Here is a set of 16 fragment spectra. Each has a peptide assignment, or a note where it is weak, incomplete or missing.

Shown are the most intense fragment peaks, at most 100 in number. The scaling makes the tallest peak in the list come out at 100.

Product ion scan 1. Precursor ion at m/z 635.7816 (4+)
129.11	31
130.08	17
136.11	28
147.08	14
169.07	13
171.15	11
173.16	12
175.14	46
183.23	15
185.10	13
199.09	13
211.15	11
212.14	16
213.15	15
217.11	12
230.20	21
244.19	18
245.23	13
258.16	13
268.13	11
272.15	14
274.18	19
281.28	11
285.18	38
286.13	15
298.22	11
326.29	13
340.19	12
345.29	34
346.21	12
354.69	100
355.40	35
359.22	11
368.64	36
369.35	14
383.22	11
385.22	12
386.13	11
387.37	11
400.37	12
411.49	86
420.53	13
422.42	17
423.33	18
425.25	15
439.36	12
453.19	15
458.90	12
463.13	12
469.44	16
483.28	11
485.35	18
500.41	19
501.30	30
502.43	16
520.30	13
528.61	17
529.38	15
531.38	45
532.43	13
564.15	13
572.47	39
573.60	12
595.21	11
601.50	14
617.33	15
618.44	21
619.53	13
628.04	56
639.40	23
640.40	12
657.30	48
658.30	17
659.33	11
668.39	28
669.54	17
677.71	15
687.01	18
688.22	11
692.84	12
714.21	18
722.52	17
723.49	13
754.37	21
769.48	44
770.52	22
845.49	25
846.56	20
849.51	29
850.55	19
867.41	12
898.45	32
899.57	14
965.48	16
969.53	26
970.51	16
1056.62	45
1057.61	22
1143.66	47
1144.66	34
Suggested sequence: no reliable match

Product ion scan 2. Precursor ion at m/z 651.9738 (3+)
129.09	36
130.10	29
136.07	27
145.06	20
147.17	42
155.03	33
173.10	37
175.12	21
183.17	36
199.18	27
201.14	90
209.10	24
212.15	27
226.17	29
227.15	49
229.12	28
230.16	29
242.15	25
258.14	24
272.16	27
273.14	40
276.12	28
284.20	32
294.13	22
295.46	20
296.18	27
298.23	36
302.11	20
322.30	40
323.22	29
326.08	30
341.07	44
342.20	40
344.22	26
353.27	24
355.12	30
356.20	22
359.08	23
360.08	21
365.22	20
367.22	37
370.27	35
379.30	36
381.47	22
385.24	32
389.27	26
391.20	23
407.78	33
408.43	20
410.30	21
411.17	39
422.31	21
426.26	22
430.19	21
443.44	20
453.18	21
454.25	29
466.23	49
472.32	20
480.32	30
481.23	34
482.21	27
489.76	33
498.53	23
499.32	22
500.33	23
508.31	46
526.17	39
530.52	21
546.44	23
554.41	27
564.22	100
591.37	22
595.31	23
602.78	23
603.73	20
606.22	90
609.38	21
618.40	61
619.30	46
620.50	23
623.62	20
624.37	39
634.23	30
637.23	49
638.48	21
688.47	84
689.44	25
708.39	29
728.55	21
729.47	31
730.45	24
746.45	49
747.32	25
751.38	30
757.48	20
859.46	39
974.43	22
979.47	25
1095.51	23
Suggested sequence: GPETSS(+79.97)LDLDIQTQLEK
Confidence in the match: 0.55
Alternative assignments: GPETS(+79.97)SLDLDIQTQLEK (confidence 0.25); GPET(+79.97)SSLDLDIQTQLEK (confidence 0.15)
The doubt is over which residue is modified.
Protein match: PEX5-related protein (Pex5l, Q8C437)
Residues: 101-117
Protein's organism: Mus musculus
Matched peaks (best match): y5+ = 618.40, y6+ = 746.45, y1+ = 147.17, y7+ = 859.46, y1-H2O+ = 129.09, b2+ = 155.03, b4+ = 385.24, b3+ = 284.20, b5-H2O+ = 454.25, y2+ = 276.12, y3+ = 389.27, y6+ M+1 = 747.32, y2-H2O+ = 258.14, y4-NH3+ = 500.33, b10+ = 1095.51, y8+ = 974.43, b5+ = 472.32

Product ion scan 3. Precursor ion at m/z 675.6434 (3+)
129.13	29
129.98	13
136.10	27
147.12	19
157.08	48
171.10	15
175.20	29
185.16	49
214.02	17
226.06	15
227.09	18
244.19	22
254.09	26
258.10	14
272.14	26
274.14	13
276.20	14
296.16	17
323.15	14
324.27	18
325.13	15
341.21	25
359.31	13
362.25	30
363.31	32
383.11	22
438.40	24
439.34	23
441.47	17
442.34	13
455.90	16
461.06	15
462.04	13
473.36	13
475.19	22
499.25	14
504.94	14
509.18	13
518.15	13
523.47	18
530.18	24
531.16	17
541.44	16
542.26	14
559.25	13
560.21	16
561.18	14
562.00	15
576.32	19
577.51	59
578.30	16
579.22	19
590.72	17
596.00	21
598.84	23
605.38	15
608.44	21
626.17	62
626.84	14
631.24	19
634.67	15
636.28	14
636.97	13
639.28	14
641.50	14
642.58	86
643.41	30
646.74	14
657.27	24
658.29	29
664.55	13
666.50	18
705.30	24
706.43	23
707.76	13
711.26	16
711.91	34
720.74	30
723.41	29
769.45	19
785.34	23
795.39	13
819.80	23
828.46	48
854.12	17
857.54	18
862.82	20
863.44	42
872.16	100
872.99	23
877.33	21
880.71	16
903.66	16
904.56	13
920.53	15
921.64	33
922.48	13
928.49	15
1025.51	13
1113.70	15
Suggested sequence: SPSSESS(+79.97)PQHPTPPTRPR
Confidence in the match: 0.85
Alternative assignments: SPSSES(+79.97)SPQHPTPPTRPR (confidence 0.10)
The doubt is over which residue is modified.
Protein match: Dual specificity mitogen-activated protein kinase kinase 7 (Map2k7, Q8CE90)
Residues: 71-88
Protein's organism: Mus musculus
Matched peaks (best match): y16-H3PO4++ = 872.16, y11++ = 642.58, y5+ = 626.17, b2+ = 185.16, a2+ or y1-H2O+ = 157.08, b16-H3PO4++ or y15-H3PO4++ = 828.46, y8+ = 921.64, y13-H3PO4++ = 720.74, y1+ = 175.20, y6+ = 723.41, y2+ or b3+ = 272.14, b3-H2O+ or y2-H2O+ = 254.09, a3+ = 244.19, y13++ = 769.45, b4+ = 359.31, y8+ M+1 = 922.48

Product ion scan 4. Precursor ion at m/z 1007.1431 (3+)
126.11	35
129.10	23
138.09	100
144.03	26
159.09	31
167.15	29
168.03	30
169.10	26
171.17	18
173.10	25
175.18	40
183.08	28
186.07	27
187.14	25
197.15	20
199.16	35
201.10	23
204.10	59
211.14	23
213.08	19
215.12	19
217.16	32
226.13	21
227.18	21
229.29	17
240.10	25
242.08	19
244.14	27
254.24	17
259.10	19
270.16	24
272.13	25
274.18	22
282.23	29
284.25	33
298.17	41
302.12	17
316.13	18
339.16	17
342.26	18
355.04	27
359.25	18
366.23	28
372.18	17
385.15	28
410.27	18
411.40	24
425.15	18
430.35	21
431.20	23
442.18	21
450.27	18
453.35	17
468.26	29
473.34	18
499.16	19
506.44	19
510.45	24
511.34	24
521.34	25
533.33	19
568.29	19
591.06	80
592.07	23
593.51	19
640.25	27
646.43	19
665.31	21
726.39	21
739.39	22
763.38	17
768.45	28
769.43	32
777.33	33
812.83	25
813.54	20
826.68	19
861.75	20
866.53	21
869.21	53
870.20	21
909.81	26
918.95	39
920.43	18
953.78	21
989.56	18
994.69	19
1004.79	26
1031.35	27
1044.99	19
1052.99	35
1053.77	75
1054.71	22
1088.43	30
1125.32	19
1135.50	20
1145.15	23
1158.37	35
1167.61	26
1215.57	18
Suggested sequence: not identified

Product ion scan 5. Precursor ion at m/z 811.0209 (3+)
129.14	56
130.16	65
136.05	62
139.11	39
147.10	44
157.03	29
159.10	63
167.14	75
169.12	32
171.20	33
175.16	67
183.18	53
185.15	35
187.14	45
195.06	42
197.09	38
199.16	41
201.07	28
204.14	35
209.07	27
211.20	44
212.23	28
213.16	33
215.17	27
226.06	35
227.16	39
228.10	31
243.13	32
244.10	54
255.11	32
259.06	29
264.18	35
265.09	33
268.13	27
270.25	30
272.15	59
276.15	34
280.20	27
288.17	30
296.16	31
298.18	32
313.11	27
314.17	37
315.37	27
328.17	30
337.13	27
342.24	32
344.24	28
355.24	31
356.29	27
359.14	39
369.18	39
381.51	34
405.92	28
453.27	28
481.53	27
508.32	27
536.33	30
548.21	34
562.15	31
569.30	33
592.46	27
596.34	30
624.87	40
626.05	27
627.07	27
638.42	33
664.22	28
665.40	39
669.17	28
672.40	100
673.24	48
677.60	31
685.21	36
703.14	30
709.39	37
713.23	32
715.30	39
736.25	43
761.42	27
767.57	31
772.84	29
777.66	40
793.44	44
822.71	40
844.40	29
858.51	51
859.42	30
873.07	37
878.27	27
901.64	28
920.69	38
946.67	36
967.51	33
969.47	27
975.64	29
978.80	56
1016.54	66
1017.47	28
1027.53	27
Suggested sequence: no confident match

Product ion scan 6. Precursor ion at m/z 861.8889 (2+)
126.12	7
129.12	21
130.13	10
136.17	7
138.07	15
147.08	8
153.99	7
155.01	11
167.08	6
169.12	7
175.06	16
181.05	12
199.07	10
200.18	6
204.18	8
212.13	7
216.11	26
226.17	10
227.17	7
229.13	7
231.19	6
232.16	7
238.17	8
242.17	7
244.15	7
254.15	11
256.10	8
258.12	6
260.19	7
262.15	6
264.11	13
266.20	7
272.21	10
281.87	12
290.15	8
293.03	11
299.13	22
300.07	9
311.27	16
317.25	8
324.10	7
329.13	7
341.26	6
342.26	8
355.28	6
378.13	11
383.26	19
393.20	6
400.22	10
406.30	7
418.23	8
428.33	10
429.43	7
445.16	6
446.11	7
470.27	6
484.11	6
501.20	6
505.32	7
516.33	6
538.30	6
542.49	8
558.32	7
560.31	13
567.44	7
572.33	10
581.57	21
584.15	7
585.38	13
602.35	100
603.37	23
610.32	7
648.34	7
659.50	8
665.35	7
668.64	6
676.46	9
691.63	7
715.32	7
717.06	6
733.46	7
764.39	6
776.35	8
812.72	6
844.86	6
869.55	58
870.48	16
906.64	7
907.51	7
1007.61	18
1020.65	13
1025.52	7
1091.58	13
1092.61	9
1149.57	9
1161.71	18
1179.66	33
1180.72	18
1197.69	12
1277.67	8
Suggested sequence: SQTEPGSS(+79.97)PGIPSGVSR
Confidence in the match: 0.85
Alternative assignments: SQTEPGS(+79.97)SPGIPSGVSR (confidence 0.15)
The doubt is over which residue is modified.
Protein match: 3-phosphoinositide-dependent protein kinase 1 (Pdpk1, Q9Z2A0)
Residues: 31-47
Protein's organism: Mus musculus
Matched peaks (best match): y6+ = 602.35, y9+ = 869.55, y13-H3PO4+ = 1179.66, b2+ = 216.11, y6+ M+1 = 603.37, b3-H2O+ = 299.13, y13-H3PO4+ M+1 = 1180.72, y9+ M+1 = 870.48, y1+ = 175.06, y6-NH3+ = 585.38, y4-H2O+ = 400.22, b2-NH3+ = 199.07, a6+ = 572.33, y13+ = 1277.67, b3+ = 317.25, b4+ = 446.11, y5+ = 505.32, y2-H2O+ = 244.15, y7+ = 715.32, y11-H3PO4+ = 1025.52, y2+ = 262.15

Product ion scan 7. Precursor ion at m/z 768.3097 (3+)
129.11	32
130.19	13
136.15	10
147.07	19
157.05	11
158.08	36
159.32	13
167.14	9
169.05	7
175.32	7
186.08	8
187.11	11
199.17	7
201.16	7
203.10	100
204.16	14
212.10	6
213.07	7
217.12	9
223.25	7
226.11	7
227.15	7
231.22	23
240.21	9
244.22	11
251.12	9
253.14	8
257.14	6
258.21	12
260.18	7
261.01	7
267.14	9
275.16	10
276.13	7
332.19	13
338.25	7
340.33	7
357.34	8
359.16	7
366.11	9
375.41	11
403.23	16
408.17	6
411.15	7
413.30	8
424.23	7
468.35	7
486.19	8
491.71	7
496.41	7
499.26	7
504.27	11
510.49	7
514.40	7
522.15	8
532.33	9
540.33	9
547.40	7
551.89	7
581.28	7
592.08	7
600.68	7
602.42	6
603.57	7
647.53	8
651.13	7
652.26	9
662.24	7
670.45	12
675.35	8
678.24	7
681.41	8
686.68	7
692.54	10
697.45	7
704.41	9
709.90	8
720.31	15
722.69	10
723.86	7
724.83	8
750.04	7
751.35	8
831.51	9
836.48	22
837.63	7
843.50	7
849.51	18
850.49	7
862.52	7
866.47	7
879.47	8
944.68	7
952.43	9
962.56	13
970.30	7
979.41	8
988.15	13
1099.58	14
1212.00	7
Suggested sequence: MVSSEGSTES(+79.97)EHLEGMEAGQK
Confidence in the match: 0.50
Alternative assignments: MVSSEGST(+79.97)ESEHLEGMEAGQK (confidence 0.25); MVSSEGS(+79.97)TESEHLEGMEAGQK (confidence 0.20)
The doubt is over which residue is modified.
Protein match: Liprin-alpha-2 (Ppfia2, Q8BSS9)
Residues: 230-250
Protein's organism: Mus musculus
Matched peaks (best match): a2+ = 203.10, y1-H2O+ = 129.11, b2+ = 231.22, y16-H3PO4++ = 836.48, y1+ = 147.07, y8+ = 849.51, y4+ = 403.23, y7+ = 720.31, y10+ = 1099.58, y9+ = 962.56, y3+ = 332.19, y19-H3PO4++ = 988.15, y2-NH3+ = 258.21, y2+ = 275.16, y5+ = 532.33, a8+ = 751.35, y8+ M+1 = 850.49, b7+ = 678.24, y2-H2O+ = 257.14

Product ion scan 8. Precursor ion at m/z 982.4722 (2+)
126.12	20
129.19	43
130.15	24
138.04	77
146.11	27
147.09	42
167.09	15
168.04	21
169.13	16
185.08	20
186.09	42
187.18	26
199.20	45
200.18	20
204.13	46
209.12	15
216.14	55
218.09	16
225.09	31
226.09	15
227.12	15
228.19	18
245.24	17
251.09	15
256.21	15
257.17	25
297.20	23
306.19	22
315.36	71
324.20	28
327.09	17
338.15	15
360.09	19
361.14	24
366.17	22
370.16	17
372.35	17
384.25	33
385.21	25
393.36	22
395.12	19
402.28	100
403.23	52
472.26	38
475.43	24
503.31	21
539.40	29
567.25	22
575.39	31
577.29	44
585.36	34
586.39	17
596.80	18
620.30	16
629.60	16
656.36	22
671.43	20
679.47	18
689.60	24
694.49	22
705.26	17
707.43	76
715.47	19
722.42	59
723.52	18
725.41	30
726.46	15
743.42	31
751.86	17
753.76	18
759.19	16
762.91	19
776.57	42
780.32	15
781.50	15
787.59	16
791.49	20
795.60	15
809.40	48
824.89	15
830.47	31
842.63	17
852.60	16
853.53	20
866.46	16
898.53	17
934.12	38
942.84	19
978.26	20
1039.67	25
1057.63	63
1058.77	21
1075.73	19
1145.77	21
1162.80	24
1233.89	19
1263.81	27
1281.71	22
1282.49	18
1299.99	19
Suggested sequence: SQQQLHSPALS(+79.97)PAHSPAK
Confidence in the match: 0.98
Protein match: Protein bassoon (Bsn, O88737)
Residues: 235-252
Protein's organism: Mus musculus
Matched peaks: y4+ = 402.28, y7+ = 707.43, y3+ = 315.36, y11-H3PO4+ = 1057.63, b6+ = 722.42, b2+ = 216.14, b7+ = 809.40, b2-NH3+ = 199.20, y1-H2O+ = 129.19, y1+ = 147.09, b15-H3PO4++ or y8-H3PO4+ = 776.57, b4+ = 472.26, b5+ = 585.36, y5+ = 539.40, y3-H2O+ = 297.20, b5-H2O+ = 567.25, y13-H3PO4+ = 1281.71, a6+ = 694.49, y11-H3PO4+ M+1 = 1058.77, b7-H2O+ = 791.49, b6+ M+1 = 723.52, b5+ M+1 = 586.39, b3-NH3+ = 327.09, y2+ = 218.09

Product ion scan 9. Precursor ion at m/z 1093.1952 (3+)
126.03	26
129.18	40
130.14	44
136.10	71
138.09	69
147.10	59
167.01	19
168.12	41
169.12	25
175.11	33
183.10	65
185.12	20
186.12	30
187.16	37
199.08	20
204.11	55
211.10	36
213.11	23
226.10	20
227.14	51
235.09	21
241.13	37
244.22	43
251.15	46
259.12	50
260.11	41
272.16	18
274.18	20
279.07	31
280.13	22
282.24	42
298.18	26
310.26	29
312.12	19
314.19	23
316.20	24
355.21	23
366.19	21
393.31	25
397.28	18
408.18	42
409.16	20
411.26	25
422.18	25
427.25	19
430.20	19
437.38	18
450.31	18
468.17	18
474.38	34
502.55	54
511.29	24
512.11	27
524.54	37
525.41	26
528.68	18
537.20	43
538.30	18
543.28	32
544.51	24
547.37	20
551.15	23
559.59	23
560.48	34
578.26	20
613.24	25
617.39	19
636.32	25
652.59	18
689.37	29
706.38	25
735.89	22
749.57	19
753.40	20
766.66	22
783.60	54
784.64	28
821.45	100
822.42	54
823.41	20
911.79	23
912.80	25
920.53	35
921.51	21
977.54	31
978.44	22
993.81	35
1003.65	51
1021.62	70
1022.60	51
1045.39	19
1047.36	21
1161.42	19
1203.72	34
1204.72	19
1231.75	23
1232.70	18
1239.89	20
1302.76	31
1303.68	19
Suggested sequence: SRPAMYDVTPIAYEDYS(+79.97)PDDKPLVTLIK
Confidence in the match: 0.98
Protein match: Delta and Notch-like epidermal growth factor-related receptor (Dner, Q8JZM4)
Residues: 706-733
Protein's organism: Mus musculus
Matched peaks: b7+ = 821.45, Imm-Y = 136.10, b9+ = 1021.62, y1+ = 147.10, b7+ M+1 = 822.42, y7+ = 783.60, b2-NH3+ = 227.14, b9+ M+1 = 1022.60, b2+ = 244.22, y1-H2O+ = 129.18, y3++ = 187.16, b8+ = 920.53, y4+ = 474.38, b5+ = 543.28, b12+ = 1302.76, b6-NH3+ = 689.37, y7+ M+1 = 784.64, b6+ = 706.38, y23+++ = 912.80, b7++ = 411.26, b9++ = 511.29, b11+ = 1231.75, y8+ = 911.79, b8+ M+1 = 921.51, b12+ M+1 = 1303.68, b11+ M+1 = 1232.70, b5++ = 272.16

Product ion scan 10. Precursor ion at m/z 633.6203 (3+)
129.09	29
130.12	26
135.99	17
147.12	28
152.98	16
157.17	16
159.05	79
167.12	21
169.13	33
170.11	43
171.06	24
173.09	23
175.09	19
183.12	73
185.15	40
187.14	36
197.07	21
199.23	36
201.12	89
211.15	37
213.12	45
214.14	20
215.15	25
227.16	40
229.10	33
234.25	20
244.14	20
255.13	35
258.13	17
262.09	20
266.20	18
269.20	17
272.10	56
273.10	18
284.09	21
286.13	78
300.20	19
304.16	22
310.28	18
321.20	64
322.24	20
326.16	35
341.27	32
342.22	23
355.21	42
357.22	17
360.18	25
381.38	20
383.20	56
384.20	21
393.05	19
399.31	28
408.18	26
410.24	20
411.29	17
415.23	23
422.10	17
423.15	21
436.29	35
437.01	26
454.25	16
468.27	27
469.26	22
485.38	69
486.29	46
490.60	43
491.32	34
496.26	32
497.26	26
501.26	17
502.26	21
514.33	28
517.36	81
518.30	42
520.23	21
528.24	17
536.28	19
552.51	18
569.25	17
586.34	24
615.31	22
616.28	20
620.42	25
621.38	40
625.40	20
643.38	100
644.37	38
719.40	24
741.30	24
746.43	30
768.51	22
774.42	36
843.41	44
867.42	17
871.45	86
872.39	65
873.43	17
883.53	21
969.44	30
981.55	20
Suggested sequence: EVDGLLTSDPMGS(+79.97)PVSSK
Confidence in the match: 0.99
Protein match: Ataxin-2-like protein (Atxn2l, Q7TQH0)
Residues: 585-602
Protein's organism: Mus musculus
Matched peaks: a2+ = 201.12, y5+ = 517.36, y9++ = 485.38, y3+ = 321.20, y8-H3PO4+ = 774.42, b2+ = 229.10, y9+ = 969.44, y1-H2O+ = 129.09, y1+ = 147.12, b5+ or b10++ = 514.33, y7+ = 741.30, y6-H3PO4+ or y11++ = 586.34, y2+ = 234.25

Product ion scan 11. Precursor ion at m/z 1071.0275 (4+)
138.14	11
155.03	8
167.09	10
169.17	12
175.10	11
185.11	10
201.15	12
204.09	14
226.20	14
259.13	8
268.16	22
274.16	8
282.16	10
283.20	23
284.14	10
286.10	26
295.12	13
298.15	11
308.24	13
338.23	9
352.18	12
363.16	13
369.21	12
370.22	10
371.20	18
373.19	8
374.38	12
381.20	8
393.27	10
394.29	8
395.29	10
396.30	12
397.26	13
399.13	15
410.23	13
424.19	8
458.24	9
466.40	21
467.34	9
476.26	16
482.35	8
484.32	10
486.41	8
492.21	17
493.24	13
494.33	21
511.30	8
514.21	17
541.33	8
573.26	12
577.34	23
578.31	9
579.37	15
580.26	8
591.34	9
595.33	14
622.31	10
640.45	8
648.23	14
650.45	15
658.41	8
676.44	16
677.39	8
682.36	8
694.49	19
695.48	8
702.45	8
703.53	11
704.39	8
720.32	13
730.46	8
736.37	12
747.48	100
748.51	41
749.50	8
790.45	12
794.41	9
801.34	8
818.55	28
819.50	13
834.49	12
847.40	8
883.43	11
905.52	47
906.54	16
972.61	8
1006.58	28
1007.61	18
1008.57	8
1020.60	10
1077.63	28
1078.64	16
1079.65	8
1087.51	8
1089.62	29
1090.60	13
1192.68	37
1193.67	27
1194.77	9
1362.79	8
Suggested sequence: unknown

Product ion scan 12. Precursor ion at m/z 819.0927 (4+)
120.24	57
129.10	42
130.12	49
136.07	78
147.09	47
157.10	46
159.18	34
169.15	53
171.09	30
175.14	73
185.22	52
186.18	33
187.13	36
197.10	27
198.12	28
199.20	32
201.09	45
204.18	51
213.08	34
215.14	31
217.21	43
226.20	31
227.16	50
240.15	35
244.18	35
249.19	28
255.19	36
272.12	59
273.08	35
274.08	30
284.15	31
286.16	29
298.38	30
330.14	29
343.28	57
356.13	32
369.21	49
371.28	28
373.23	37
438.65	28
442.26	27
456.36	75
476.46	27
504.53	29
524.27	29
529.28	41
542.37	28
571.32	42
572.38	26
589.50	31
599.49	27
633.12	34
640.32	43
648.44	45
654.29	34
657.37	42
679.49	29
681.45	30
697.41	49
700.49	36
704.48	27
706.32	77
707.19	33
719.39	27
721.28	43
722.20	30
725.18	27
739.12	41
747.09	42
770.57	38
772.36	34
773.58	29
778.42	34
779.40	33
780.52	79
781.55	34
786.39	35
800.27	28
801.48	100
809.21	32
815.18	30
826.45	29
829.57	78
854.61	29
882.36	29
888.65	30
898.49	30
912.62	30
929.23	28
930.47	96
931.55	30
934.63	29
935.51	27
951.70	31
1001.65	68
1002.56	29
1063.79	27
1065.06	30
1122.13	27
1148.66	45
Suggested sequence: RTDS(+79.97)THSSNESEYTFSSEFAETEDIAPR
Confidence in the match: 0.35
Alternative assignments: RTDSTHS(+79.97)SNESEYTFSSEFAETEDIAPR (confidence 0.15); RTDST(+79.97)HSSNESEYTFSSEFAETEDIAPR (confidence 0.15); RTDSTHSS(+79.97)NESEYTFSSEFAETEDIAPR (confidence 0.15); other (confidence 0.20)
The doubt is over which residue is modified.
Protein match: Unconventional myosin-Va (Myo5a, Q99104)
Residues: 1112-1139
Protein's organism: Mus musculus
Matched peaks (best match): y7+ = 801.48, y8+ = 930.47, Imm-Y = 136.07, b12++ = 706.32, y4+ = 456.36, y1+ = 175.14, y9+ = 1001.65, y2+ or b5-H3PO4++ = 272.12, Imm-F = 120.24, y3+ = 343.28, y10+ = 1148.66, y5+ = 571.32, a1+ = 129.10, b12-H3PO4++ = 657.37, b3+ = 373.23, b3++ = 187.13, y6+ = 700.49, b6+ = 778.42, y8+ M+1 = 931.55, y9+ M+1 = 1002.56, y5++ = 286.16, y14++ = 800.27, b18++ = 1063.79, b4-H3PO4+ = 442.26

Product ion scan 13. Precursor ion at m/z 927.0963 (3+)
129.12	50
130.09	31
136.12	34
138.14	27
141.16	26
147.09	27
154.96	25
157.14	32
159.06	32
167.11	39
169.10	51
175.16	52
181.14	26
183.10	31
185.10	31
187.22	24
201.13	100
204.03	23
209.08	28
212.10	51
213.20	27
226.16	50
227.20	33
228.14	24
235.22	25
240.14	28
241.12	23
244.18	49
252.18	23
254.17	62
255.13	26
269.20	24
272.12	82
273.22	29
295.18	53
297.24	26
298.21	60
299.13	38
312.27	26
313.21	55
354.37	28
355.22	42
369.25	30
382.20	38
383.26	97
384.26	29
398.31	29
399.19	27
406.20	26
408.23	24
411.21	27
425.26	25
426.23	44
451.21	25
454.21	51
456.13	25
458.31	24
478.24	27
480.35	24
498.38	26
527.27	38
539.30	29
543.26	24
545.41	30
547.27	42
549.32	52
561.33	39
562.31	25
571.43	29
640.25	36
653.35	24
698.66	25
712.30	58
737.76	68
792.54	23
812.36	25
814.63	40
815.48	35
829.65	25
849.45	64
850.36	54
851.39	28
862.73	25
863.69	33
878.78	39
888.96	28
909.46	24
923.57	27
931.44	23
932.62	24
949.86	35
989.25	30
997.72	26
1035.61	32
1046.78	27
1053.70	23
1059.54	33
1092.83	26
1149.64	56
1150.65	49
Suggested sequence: unidentified

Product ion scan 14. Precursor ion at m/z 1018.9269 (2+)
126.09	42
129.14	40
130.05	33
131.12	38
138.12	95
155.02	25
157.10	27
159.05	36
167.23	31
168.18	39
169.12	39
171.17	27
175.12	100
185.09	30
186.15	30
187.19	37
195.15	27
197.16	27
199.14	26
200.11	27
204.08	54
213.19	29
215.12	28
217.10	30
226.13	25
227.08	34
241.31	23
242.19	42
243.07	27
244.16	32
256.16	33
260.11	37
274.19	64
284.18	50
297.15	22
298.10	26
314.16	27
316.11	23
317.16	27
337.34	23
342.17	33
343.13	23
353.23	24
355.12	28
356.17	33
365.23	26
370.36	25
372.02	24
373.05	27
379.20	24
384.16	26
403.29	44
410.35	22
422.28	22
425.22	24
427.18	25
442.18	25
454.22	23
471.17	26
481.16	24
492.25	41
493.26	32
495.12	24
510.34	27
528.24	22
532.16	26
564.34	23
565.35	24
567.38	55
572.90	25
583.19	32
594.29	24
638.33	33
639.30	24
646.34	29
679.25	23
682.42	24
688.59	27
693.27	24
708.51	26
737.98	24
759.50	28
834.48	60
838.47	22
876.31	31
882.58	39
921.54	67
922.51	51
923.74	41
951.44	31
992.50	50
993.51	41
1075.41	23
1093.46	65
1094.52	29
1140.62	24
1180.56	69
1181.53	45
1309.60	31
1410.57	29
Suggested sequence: SATLS(+79.97)STESTASGMQDEVR
Confidence in the match: 0.50
Alternative assignments: SATLSS(+79.97)TESTASGMQDEVR (confidence 0.40); SATLSST(+79.97)ESTASGMQDEVR (confidence 0.05)
The doubt is over which residue is modified.
Protein match: A-kinase anchor protein 12 (Akap12, Q9WTQ5)
Residues: 626-644
Protein's organism: Mus musculus
Matched peaks (best match): y1+ = 175.12, y11+ = 1180.56, y8+ = 921.54, y10+ = 1093.46, y2+ = 274.19, y7+ = 834.48, y8+ M+1 = 922.51, y9+ = 992.50, y11+ M+1 = 1181.53, y3+ = 403.29, b3-H2O+ = 242.19, a2+ = 131.12, b3+ = 260.11, b2+ = 159.05, y2-H2O+ = 256.16, y12+ = 1309.60, y5+ = 646.34, y10+ M+1 = 1094.52, y13+ = 1410.57, y1-H2O+ = 157.10, b5-H3PO4+ = 442.18

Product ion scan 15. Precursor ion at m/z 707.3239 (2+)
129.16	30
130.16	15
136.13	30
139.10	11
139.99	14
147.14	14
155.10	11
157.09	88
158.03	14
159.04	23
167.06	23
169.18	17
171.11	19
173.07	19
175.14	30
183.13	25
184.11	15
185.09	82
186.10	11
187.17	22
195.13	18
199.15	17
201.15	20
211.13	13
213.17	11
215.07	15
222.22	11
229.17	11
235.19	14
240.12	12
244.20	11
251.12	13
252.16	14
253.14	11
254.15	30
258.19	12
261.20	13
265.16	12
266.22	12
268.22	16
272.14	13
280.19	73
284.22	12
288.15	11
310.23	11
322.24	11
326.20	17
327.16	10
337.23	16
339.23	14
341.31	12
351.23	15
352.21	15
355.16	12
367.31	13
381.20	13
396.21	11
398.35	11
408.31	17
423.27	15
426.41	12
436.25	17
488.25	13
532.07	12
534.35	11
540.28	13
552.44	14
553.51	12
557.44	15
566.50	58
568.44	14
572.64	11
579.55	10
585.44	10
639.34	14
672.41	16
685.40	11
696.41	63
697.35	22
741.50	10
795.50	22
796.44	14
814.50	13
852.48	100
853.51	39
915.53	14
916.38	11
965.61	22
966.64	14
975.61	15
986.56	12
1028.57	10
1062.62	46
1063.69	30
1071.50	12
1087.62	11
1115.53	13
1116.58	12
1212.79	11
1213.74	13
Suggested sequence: SPS(+79.97)PLGVGSETFR
Confidence in the match: 0.95
Alternative assignments: S(+79.97)PSPLGVGSETFR (confidence 0.05)
The doubt is over which residue is modified.
Protein match: Microtubule cross-linking factor 1 (Mtcl1, Q3UHU5)
Residues: 1799-1811
Protein's organism: Mus musculus
Matched peaks (best match): y8+ = 852.48, a2+ = 157.09, b2+ = 185.09, y6+ = 696.41, y11-H3PO4++ = 566.50, y10+ = 1062.62, y8+ M+1 = 853.51, y1+ = 175.14, b3-H3PO4+ = 254.15, y10+ M+1 = 1063.69, b2-H2O+ = 167.06, y7+ = 795.50, y9+ = 965.61, y6+ M+1 = 697.35, b3+ = 352.21, b4-H3PO4+ = 351.23, y3+ = 423.27, y7+ M+1 = 796.44, y4+ = 552.44, y5+ = 639.34, y9+ M+1 = 966.64, y10++ = 532.07, y7++ = 398.35, y2+ = 322.24, y4-H2O+ or a5+ = 534.35

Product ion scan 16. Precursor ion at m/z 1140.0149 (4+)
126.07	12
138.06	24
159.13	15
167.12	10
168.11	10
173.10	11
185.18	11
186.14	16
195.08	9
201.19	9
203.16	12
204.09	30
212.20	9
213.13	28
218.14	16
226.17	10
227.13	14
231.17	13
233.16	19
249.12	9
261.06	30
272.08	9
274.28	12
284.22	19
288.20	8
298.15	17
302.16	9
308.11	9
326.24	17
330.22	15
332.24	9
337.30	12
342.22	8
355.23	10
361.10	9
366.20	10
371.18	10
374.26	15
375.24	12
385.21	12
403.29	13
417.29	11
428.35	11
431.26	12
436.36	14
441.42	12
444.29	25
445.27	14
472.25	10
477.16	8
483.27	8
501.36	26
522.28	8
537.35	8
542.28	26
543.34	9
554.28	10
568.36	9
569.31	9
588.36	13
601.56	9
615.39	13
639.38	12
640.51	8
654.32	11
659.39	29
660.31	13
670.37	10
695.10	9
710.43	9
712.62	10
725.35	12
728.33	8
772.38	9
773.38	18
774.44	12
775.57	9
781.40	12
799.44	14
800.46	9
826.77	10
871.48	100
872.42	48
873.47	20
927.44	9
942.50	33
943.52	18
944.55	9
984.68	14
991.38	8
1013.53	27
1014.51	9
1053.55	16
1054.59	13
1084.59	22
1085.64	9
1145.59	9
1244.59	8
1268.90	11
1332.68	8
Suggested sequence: unassigned

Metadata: Sampled organism(s): Mus musculus. MS instrument: Orbitrap Fusion Lumos. Fragment m/z values are accurate only to about 0.5.